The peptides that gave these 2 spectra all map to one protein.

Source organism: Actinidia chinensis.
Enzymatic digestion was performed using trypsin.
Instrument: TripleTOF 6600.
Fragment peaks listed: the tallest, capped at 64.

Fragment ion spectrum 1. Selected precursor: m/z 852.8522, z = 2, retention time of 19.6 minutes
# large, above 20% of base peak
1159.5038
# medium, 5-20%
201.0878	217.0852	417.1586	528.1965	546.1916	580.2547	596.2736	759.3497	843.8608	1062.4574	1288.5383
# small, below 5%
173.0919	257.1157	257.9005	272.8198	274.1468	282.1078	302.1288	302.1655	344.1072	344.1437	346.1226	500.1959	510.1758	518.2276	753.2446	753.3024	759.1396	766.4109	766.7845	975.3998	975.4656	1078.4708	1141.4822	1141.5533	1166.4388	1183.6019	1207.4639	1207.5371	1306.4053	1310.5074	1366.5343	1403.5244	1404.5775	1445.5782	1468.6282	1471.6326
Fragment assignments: 596.2736 is y6 | 759.3497 is y7 +Y | 975.3998 is y9 +SE | 1062.4574 is y10 +S | 1159.5038 is y11 +P | 580.2547 is y11++ | 1288.5383 is y12 +E | 201.0878 is b2 +AE | 302.1288 is b3 +T | 417.1586 is b4 +D | 1166.4388 is b11 | 1310.5074 is b13 +SG | 1141.4822 is y11-H2O | 528.1965 is b5-H2O | 173.0919 is a2 | 843.8608 is parent-H2O++ | 346.1226 is internal ETD
Candidate: AETDEPSSEYGSGYGR
Confidence: 0.99

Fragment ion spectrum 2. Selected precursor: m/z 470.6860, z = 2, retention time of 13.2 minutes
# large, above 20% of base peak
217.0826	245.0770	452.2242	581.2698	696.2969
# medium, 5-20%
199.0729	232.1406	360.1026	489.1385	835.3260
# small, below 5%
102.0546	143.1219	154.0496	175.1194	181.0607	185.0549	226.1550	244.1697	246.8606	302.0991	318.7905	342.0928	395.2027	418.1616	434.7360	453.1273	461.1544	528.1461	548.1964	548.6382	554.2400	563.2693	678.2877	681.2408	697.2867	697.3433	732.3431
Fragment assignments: 175.1194 is y1 +R | 232.1406 is y2 +G | 395.2027 is y3 +Y | 452.2242 is y4 +G | 581.2698 is y5 +E | 696.2969 is y6 +D | 245.0770 is b2 +DE | 360.1026 is b3 +D | 489.1385 is b4 +E | 678.2877 is y6-H2O | 342.0928 is b3-H2O | 217.0826 is a2 | 461.1544 is a4 | 302.0991 is internal DEG | 102.0546 is immonium E
Candidate: DEDEGYGR
Confidence: 0.99

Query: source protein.
Uncharacterized protein (CEY00_Acc02330, A0A2R6RYM7).

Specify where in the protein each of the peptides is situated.
AETDEPSSEYGSGYGR (243-258), DEDEGYGR (335-342).

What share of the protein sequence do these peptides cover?
24 out of 376 residues (6%).